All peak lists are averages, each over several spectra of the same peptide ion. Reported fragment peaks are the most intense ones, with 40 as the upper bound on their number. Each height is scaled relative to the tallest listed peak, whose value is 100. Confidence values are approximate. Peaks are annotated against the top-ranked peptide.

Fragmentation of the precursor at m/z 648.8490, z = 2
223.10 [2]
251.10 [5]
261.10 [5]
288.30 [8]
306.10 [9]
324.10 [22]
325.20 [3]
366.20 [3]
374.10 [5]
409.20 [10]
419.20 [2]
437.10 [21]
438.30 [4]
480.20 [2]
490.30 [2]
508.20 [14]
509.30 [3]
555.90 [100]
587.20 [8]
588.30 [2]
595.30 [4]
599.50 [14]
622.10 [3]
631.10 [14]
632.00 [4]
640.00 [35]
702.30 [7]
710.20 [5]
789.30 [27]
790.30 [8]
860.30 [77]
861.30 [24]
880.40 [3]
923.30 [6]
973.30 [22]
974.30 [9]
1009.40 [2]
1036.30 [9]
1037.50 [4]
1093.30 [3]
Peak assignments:
261.10	y3
374.10	y4
587.20	y6
702.30	y7
789.30	y8
860.30	y9
973.30	y10
555.90	y11++
599.50	y12++
324.10	b3
437.10	b4
508.20	b5
595.30	b6
710.20	b7
923.30	b9
1036.30	b10
306.10	b3-H2O
419.20	b4-H2O
409.20	a4
480.20	a5
640.00	precursor-H2O++
438.30	b4 iso1
509.30	b5 iso1
588.30	y6 iso1
790.30	y8 iso1
861.30	y9 iso1
974.30	y10 iso1
1037.50	b10 iso1
Possible peptides:
  VSHIASDNVLGGK: very high
Modified residues: none
Elemental formula: C55H93N17O19
Monoisotopic mass: 1295.6834 Da
Intensity explained: 90%
Species: Escherichia coli
Order not shown by the fragments: N8-V9, G11-K13

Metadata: Derived from Escherichia coli. Fragmentation: CID. Fragment masses are of low resolution, good to about 0.5 m/z.